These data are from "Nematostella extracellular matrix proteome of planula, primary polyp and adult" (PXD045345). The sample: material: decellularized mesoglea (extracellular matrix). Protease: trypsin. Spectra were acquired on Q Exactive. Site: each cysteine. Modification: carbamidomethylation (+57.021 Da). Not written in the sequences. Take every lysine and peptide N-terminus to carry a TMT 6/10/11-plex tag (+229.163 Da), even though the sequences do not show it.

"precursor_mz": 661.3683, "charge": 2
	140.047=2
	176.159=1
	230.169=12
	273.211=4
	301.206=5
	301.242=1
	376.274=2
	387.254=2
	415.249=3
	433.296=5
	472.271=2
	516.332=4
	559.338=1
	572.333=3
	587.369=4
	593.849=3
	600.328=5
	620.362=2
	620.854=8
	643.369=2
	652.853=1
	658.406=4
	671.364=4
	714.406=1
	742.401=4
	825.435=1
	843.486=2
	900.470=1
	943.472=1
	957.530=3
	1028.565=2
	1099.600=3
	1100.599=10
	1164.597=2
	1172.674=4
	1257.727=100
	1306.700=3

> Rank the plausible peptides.
ANGQAAM[Oxidation]GK 99%

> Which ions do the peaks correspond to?
y1 at 376.274, y2 at 433.296, b1 at 301.206, b2 at 415.249, b3 at 472.271, b4 at 600.328, b5 at 671.364, b6 at 742.401, y3-64 at 516.332, y4-64 at 587.369, y5-64 at 658.406, y7-64 at 843.486, y8-64 at 957.530, b7-64 at 825.435, a1 at 273.211, a2 at 387.254, a4 at 572.333, a5 at 643.369, a6 at 714.406, p-17(2+) at 652.853, whole tag at 230.169

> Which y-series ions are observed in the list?
y1 and y2.

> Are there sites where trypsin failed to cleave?
It has none.